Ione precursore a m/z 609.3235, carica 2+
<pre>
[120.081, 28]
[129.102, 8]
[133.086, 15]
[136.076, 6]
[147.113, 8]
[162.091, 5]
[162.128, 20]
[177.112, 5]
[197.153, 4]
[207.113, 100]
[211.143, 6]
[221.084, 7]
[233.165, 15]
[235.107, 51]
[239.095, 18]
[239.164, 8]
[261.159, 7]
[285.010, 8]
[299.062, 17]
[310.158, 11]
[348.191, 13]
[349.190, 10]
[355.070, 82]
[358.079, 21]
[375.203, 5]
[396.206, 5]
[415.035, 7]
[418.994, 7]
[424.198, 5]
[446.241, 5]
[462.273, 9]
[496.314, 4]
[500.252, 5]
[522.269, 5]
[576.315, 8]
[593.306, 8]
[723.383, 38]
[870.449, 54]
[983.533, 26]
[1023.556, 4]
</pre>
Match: SFLFFNLAMK
Match confidence: 99%
Mods: none; Formula: C60H88N12O13S; Calculated mass: 1216.6315 Da; Precursor mass error: +0.8 ppm; Share of listed intensity explained: 58%; Backbone bonds with an ion: 7 of 9; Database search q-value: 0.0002; Precursor neutral mass: 1216.632 Da; Order not shown by the fragments: S1-F2, A8-M9
Assigned peaks:
120.08: imm(F)
129.10: y1-H2O
147.11: y1
207.11: a2
233.17: FL-CO internal
235.11: b2
261.16: FL internal
348.19: b3
349.19: y3
375.20: FNL internal
446.24: FNLA internal
462.27: y4
522.27: LFFN internal
576.32: y5
723.38: y6
870.45: y7
983.53: y8

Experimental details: Biological source: Drosophila melanogaster. The sample: material: ovary; extract: streptavidin-enriched biotinylated peptides. Proteins were proteolysed with trypsin. Data were collected with HCD fragmentation on Orbitrap Eclipse.